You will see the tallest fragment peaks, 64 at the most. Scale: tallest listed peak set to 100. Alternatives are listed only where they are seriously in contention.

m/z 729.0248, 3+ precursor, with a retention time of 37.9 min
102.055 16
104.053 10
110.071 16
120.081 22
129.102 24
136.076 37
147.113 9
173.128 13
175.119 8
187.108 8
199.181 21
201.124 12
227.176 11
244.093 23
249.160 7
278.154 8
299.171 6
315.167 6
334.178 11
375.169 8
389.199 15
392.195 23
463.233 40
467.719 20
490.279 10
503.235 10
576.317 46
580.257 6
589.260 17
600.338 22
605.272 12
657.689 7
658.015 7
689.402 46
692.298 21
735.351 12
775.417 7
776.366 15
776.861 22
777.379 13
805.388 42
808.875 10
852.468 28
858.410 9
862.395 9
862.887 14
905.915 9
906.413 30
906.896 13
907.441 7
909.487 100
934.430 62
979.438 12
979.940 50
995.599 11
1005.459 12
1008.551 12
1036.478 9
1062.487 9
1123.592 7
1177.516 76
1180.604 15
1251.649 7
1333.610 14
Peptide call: MTRTDSLEAGDVGYIIANMK (confidence 99%)
Modifications: none
Formula: C92H153N25O32S2
Calculated monoisotopic mass: 2184.0555 Da
Mass error: -1.3 ppm
Bond coverage: 16 of 19
Protein: Elongation factor 4 (lepA, B2UQX7)
Protein positions: 246-265
Order not shown by the fragments: M1-R3, T4-D5
Peak annotations:
mz,ion
102.055,imm E
104.053,imm M
129.102,y1-H2O
136.076,imm Y
147.113,y1
173.128,int SL-CO
199.181,int II-CO
201.124,int SL
227.176,int II
244.093,int AGD
278.154,y2
299.171,int IAN
334.178,int GYI
375.169,y3-NH3
389.199,b3
392.195,y3
463.233,y4
467.719,b8++
503.235,b9++
576.317,y5
580.257,b11-H2O++
589.260,b11++
605.272,b5
689.402,y6
692.298,b6
805.388,b7
852.468,y7
909.487,y8
934.430,b8
1005.459,b9
1008.551,y9
1062.487,b10
1123.592,y10
1177.516,b11
1180.604,y11
1251.649,y12
1333.610,b13

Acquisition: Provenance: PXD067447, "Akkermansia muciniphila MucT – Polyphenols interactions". Sample organism: Akkermansia muciniphila ATCC BAA-835. Enzyme: trypsin. Data were collected with HCD fragmentation on Orbitrap Exploris 480.